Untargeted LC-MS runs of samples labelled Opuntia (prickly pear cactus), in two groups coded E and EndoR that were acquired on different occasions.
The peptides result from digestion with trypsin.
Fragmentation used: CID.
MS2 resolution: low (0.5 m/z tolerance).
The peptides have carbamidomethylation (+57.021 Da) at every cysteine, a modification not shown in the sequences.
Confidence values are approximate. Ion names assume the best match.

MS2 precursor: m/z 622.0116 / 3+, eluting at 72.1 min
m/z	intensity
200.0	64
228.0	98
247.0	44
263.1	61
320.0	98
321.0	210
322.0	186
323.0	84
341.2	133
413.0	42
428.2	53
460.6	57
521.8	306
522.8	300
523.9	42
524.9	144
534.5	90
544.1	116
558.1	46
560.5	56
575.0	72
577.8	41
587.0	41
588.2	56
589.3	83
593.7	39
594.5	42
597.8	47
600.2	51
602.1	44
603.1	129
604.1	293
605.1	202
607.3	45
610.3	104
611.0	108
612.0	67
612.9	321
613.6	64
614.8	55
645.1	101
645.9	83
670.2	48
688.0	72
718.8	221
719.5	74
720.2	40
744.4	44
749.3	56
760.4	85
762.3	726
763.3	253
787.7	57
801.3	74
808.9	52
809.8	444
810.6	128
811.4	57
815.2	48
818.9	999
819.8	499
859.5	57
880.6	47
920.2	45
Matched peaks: b2 (228.0), b3 (341.2), b9^2 (521.8), y9^2 (524.9), y10^2 (589.3), y12^2 (718.8), y13^2 (762.3), b14^2 (809.8), y14^2 (818.9), b15^2 (859.5)
Candidates, best first:
  NLLSFLKPETFQEAVK	almost certain, 99%
Mods: none
Chemical formula: C87H138N20O25
Share of listed intensity explained: 38%
Backbone bonds with an ion: 8 of 15
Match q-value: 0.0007
Precursor neutral mass: 1863.013 Da
Order not fixed by the main ion series: N1-L2, F5-L6, P8-E9, T10-A14